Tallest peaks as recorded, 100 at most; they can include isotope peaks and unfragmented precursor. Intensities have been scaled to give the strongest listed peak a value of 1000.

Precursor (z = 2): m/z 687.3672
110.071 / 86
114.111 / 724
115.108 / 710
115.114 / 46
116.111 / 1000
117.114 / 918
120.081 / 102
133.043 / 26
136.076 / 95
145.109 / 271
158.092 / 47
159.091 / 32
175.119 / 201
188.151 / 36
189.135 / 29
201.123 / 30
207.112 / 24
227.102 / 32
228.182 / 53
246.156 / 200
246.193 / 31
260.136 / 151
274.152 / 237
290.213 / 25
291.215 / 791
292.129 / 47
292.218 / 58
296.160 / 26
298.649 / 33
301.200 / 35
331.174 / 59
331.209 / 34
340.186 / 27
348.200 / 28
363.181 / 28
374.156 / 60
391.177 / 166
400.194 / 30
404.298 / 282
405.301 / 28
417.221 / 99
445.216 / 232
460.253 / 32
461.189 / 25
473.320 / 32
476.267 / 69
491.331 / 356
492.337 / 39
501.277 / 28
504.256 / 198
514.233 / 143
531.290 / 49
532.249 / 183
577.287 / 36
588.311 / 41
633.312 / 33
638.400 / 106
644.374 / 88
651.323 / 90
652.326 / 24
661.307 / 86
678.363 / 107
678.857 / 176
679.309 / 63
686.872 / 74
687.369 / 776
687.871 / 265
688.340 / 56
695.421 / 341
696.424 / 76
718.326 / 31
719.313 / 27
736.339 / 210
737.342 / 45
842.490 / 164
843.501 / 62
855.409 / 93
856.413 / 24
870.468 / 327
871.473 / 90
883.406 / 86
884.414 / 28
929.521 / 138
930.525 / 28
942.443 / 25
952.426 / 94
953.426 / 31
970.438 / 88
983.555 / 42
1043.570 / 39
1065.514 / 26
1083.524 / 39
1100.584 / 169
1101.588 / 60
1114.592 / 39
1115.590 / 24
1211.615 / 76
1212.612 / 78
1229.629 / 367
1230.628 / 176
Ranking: {"[iTRAQ4plex]-EGNSFGFSLK[iTRAQ4plex]": "99%"}
Modified residues: an iTRAQ 4-plex tag on the N-terminus and an iTRAQ 4-plex tag on K10; Formula: C57[13C]6H96N14[15N]2O18; Calculated monoisotopic mass: 1372.7231 Da; Intensity explained: 76%; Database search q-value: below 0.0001; Protein match: Na(+)/H(+) exchange regulatory cofactor NHE-RF3 (Pdzk1, Q9JIL4); Protein positions: 141-150; Taxon: Mus musculus; Residues the ladder does not order: none
Ions assigned:
291.22,y1
404.30,y2
491.33,y3
638.40,y4
695.42,y5
842.49,y6
929.52,y7
1043.57,y8
1100.58,y9
274.15,b1
331.17,b2
445.22,b3
532.25,b4
736.34,b6
883.41,b7
970.44,b8
1083.52,b9
473.32,y3-18
514.23,b4-18
661.31,b5-18
718.33,b6-18
719.31,b6-17
952.43,b8-18
1065.51,b9-18
246.16,a1
417.22,a3
504.26,a4
855.41,a7
942.44,a8
678.36,parent-18(2+)
678.86,parent-17(2+)
687.37,parent(2+)
201.12,SL internal
292.13,SFG internal
120.08,imm. F
145.11,whole tag
114.11,reporter
115.11,reporter
115.11,reporter
116.11,reporter
117.11,reporter
292.22,y1 iso1
405.30,y2 iso1
492.34,y3 iso1
687.87,parent(2+) iso1
696.42,y5 iso1
737.34,b6 iso1
843.50,y6 iso1
856.41,a7 iso1
884.41,b7 iso1
930.53,y7 iso1
953.43,b8-18 iso1
1101.59,y9 iso1

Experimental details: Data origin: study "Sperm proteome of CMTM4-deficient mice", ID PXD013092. The sample analysed here came from Mus musculus. Sample conditions: material: sperm; itraq mix: Cmtm4 knockout and wild type. Digestion was done with trypsin. Spectra from Q Exactive.